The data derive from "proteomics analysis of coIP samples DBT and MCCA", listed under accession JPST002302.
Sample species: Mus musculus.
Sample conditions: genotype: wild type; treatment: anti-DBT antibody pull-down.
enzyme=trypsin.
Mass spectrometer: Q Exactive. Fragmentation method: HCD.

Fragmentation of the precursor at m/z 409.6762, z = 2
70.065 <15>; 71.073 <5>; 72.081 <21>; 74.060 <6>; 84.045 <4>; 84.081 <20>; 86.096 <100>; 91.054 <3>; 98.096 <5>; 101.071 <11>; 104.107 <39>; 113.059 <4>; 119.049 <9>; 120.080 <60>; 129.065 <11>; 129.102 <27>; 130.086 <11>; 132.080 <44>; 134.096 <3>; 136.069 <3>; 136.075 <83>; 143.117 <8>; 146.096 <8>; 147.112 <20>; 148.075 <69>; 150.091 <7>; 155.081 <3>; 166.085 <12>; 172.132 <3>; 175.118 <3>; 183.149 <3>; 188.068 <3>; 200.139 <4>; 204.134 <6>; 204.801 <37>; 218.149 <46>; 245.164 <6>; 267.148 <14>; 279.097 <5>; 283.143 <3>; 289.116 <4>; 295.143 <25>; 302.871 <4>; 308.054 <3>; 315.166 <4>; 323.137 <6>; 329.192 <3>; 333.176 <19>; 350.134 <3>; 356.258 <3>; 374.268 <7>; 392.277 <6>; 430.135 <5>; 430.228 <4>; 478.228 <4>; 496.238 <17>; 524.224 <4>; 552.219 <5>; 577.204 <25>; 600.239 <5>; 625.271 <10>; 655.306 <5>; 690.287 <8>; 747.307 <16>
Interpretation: AGC[Carbamidomethyl]DNPGK 90%
Modified residues: carbamidomethylation on C3; Chemical formula: C31H51N11O13S; Mass error: -1.2 ppm; Explained intensity: 15%; Bond coverage: 4 of 7; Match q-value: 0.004; Observed mass: 817.338 Da; Order not fixed by the main ion series: C3-P6
Annotated peaks: 129.102 y1-H2O, 147.112 y1, 84.081 imm K-NH3, 747.307 y7, 70.065 imm P, 130.086 y1-NH3, 101.071 a2, 129.065 b2, 690.287 y6, 204.134 y2